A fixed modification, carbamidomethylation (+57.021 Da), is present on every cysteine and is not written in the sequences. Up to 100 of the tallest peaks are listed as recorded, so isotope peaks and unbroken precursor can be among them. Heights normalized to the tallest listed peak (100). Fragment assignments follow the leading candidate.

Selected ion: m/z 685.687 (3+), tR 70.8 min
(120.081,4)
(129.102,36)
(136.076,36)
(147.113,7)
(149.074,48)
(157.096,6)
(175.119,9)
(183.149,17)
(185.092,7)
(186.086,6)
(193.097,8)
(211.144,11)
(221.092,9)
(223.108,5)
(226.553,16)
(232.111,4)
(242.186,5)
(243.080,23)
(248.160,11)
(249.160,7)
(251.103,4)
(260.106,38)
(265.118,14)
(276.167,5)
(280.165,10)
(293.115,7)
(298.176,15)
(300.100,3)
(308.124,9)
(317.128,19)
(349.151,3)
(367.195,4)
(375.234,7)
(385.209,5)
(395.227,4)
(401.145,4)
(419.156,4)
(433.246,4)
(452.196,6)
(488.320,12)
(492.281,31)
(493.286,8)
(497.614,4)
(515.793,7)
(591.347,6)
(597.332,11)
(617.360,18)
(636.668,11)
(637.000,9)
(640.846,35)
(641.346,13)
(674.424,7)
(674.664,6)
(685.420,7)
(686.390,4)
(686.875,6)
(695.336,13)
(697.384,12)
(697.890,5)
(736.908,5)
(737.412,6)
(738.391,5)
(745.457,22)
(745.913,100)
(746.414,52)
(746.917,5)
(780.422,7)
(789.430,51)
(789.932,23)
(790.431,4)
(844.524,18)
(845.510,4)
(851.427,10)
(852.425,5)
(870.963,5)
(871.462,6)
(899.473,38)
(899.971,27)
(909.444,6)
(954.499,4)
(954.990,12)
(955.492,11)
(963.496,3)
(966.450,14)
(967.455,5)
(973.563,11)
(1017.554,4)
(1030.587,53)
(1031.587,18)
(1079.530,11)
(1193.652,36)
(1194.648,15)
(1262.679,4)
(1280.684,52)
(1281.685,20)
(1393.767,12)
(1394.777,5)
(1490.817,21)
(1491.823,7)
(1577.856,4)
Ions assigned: 120.081 imm F, 129.102 y1-H2O+, 136.076 imm Y, 147.113 y1+, 242.186 b2+, 248.160 y2+, 395.227 y3+, 492.281 y4+, 493.286 y4+ 13C, 591.347 y5+, 674.424 b6+, 738.391 y6+, 909.444 y8+, 954.990 b17++, 955.492 b17++ 13C, 1017.554 b9+
Proposed peptides:
  IKVGIYIDDEGNM[+15.9949]VPFTK, 0.90
Molecular formula: C93H147N21O29S
Matched intensity: 14%
Bond coverage: 10 of 17
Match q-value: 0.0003
Protein match: EDD domain protein, DegV family (Ferpe_0426, H9UAM3)
Taxon: Fervidobacterium pennivorans
Order not shown by the fragments: I1-K2, V3-Y6, I7-D9, G11-N12
Probably mixed in: MQGYSPLSYGEVKEIVTR, charge 3, m/z 686.35; its peaks: 175.119 y1+, 260.106 b2+, 276.167 y2+, 317.128 b3+, 375.234 y3+, 488.320 y4+, 617.360 y5+, 745.457 y6+, 844.524 y7+, 973.563 y8+, 1030.587 y9+, 1193.652 y10+, 1280.684 y11+, 1393.767 y12+, 1490.817 y13+, 1577.856 y14+

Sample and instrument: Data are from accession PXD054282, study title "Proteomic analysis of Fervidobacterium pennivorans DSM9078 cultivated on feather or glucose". The sample was prepared from Fervidobacterium pennivorans DSM 9078. Sample conditions: strain: DSM 9078; genome: CP003260. The protein sample was treated with trypsin for digestion. Instrument = Orbitrap Exploris 480.